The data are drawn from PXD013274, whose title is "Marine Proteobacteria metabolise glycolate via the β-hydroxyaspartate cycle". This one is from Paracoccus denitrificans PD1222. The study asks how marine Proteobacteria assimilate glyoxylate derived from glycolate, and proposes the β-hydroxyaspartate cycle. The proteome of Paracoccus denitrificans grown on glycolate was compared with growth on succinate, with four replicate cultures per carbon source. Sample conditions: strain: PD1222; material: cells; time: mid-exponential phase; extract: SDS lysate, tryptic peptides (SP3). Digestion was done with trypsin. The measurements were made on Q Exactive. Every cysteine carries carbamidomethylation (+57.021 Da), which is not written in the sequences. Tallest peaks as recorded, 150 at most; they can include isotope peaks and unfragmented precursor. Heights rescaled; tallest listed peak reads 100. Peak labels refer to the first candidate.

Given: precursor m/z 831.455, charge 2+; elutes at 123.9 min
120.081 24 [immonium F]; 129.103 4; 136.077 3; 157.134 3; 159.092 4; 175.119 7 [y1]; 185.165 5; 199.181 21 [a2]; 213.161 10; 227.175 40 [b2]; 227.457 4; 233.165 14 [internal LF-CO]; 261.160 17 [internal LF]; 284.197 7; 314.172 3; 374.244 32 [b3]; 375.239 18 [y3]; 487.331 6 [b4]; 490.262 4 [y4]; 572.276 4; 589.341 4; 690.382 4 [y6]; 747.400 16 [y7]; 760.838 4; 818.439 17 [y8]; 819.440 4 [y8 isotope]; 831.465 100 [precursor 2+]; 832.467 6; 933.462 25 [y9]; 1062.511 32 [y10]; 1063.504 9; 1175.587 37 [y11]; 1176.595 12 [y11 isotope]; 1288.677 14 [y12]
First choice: LLFLLEDAGSLDSLR (confidence 0.99)
Modified residues: none | Theoretical neutral mass: 1660.9036 Da | Intensity explained: 86% | Backbone bonds with an ion: 11 of 14 | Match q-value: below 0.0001 | Protein's organism: Paracoccus denitrificans | Precursor neutral mass: 1660.895 Da